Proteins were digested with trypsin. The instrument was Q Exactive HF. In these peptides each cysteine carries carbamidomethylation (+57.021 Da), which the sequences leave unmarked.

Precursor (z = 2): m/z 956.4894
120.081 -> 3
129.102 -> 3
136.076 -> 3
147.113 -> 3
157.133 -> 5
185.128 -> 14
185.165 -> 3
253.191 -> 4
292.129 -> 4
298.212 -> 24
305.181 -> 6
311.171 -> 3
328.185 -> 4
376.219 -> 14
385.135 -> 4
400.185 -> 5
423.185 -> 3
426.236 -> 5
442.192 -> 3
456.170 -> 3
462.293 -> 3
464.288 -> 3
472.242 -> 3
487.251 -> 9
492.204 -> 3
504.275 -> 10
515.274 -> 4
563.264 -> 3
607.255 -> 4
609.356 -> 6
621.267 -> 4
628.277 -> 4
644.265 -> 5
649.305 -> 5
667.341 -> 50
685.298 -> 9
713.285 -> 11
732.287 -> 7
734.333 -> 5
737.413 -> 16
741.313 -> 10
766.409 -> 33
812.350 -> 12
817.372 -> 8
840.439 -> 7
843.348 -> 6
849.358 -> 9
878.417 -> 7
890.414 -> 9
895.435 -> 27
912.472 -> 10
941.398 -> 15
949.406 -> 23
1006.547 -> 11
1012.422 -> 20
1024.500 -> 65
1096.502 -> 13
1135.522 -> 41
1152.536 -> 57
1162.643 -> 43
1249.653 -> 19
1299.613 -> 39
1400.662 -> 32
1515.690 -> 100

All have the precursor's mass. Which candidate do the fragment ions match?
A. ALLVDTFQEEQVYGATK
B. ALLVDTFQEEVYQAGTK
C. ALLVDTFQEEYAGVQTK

Answer: B (ALLVDTFQEEVYQAGTK). Count of matched b and y ions: 11 for A, 14 for B and 11 for C.

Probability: 0.99
Annotated peaks: Imm-F at 120.081; y(1)-H2O at 129.102; Imm-Y at 136.076; y(1) at 147.113; a(2) at 157.133; b(2) at 185.128; internal-YQ at 292.129; b(3) at 298.212; y(3) at 305.181; internal-LVD at 328.185; y(4) at 376.219; y(5)-NH3 at 487.251; internal-DTFQ at 492.204; y(5) at 504.275; y(6) at 667.341; y(7) at 766.409; y(8)-NH3 at 878.417; y(8) at 895.435; y(9) at 1024.500; y(10)-NH3 at 1135.522; y(10) at 1152.536; y(11) at 1299.613; y(12) at 1400.662; y(13) at 1515.690